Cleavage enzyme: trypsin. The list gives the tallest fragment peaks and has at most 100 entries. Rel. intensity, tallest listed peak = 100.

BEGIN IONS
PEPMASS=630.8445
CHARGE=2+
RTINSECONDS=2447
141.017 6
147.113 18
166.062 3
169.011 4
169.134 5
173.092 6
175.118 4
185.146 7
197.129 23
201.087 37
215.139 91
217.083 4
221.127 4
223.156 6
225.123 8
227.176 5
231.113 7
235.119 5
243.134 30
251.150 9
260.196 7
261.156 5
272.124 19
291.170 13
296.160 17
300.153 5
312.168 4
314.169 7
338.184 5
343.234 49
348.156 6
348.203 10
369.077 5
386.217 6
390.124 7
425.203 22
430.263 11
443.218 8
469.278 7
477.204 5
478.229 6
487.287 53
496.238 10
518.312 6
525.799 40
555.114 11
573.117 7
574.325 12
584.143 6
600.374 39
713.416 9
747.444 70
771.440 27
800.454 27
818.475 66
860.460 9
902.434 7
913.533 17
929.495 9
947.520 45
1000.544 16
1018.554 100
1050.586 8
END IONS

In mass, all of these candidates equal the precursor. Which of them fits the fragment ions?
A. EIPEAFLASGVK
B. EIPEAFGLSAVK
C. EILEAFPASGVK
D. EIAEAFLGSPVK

Select D (EIAEAFLGSPVK). Number of matched b and y ions: 3 for A, 3 for B, 3 for C and 12 for D.

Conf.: secure
Matched peaks: y10 at 1018.554, a2 at 215.139, y7 at 747.444, y8 at 818.475, y5 at 487.287, y3 at 343.234, y9 at 947.520, y6 at 600.374, int AE at 201.087, b2 at 243.134, int PV at 197.129, b4-H2O at 425.203, int AEA at 272.124, y1 at 147.113, b3-H2O at 296.160, y10-H2O at 1000.544, y4 at 430.263, b5-H2O at 496.238, b2-H2O at 225.123, b4 at 443.218, y5-H2O at 469.278, b3 at 314.169, int EAF at 348.156, int AE-CO at 173.092, int PV-CO at 169.134